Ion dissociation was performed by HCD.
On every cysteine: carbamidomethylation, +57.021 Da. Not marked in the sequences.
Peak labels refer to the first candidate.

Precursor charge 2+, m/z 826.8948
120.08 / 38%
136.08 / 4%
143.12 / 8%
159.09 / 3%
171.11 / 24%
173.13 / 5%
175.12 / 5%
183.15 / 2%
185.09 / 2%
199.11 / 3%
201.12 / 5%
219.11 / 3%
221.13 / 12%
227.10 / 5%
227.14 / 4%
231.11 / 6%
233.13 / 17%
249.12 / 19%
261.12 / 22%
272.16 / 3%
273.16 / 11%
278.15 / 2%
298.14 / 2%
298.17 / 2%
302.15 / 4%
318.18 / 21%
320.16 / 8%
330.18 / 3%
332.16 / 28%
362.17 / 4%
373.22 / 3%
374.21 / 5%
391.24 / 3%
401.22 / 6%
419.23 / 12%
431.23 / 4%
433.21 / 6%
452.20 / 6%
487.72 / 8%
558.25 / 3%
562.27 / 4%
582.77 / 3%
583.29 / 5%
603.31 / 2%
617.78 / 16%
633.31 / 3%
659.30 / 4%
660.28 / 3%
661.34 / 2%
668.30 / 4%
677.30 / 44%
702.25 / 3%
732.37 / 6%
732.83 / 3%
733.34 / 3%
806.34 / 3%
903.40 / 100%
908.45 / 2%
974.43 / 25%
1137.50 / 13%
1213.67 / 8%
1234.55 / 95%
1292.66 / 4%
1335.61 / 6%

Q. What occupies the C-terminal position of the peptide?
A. The residue is arginine (R).

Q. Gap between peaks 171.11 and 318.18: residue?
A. A gap of 147.07 fits phenylalanine (F), residue mass 147.07.

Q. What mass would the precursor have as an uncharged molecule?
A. 1651.775 Da, calculated as (m/z − 1.00728) × 2.

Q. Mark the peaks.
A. 175.12 -> y_1 +R | 677.30 -> y_6 | 806.34 -> y_7 +E | 903.40 -> y_8 +P | 452.20 -> y_8++ | 974.43 -> y_9 +A | 487.72 -> y_9++ | 1137.50 -> y_10 +Y | 1234.55 -> y_11 +P | 617.78 -> y_11++ | 1335.61 -> y_12 +T | 668.30 -> y_12++ | 171.11 -> b_2 +VA | 318.18 -> b_3 +F | 419.23 -> b_4 +T | 660.28 -> y_6-NH3 | 732.83 -> y_13-H2O++ | 401.22 -> b_4-H2O | 732.37 -> b_7-H2O | 143.12 -> a_2 | 391.24 -> a_4 | 199.11 -> internal TP | 219.11 -> internal AF | 221.13 -> internal FT-CO | 227.10 -> internal PE | 231.11 -> internal FT-H2O | 233.13 -> internal PY-CO | 249.12 -> internal FT | 261.12 -> internal PY | 298.14 -> internal APE | 302.15 -> internal AFT-H2O | 320.16 -> internal AFT | 332.16 -> internal PYA | 362.17 -> internal TPY | 433.21 -> internal TPYA | 558.25 -> internal PYAPE | 120.08 -> F immonium | 136.08 -> Y immonium | 733.34 -> y_13-H2O++ 13C

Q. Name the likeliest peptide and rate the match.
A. VAFTPYAPEPGSTCR
Probability: 0.99
Close rivals: none

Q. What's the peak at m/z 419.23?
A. The peak at m/z 419.23 comes from b_4, that is, the first 4 residues (VAFT), charge 1+.

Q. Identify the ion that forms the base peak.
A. The signal at m/z 903.40 is annotated y_8: the last 8 residues (PEPGSTCR), charge 1+.

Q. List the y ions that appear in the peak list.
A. y1, y6, y7, y8, y9, y10, y11 and y12.

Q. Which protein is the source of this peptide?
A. Tumor necrosis factor receptor superfamily member 1B (TNFRSF1B, P20333), residues 27 to 41.